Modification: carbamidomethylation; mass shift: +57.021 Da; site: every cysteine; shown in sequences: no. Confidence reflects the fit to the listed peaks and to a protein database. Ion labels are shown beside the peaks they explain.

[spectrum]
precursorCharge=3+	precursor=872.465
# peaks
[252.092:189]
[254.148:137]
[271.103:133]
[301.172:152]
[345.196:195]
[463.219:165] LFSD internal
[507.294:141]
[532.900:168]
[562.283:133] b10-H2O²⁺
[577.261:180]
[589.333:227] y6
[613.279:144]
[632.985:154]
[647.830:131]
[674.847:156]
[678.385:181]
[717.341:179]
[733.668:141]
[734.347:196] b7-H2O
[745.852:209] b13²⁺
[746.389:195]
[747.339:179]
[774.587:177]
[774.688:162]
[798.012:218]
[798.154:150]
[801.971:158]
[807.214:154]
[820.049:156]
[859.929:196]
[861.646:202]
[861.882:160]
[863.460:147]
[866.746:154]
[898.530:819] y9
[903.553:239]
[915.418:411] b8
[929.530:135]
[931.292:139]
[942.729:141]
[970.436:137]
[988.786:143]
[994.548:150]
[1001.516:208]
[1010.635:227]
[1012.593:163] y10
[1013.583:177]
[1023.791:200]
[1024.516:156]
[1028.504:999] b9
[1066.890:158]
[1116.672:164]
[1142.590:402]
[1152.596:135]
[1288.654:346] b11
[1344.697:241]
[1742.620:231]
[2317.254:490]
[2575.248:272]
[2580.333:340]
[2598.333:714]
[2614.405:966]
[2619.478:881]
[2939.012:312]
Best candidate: ESHPTTVYLLFSDLNPLVTLGGNK
How sure: strong, 90%
Mods: none
Share of listed intensity explained: 23%
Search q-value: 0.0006
Protein: NAD-capped RNA hydrolase NUDT12 (Nudt12, Q9DCN1)
Residues: 143-166

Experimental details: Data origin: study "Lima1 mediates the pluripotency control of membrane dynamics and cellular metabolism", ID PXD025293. Sample species: Mus musculus. The sample: treatment: proximity-dependent biotinylation of Lima1 interactors; extract: anti-biotin antibody enrichment of biotinylated peptides. Digestion: trypsin. For these measurements the instrument was timsTOF Pro. The software merged each recognised isotope cluster into one peak at charge 1.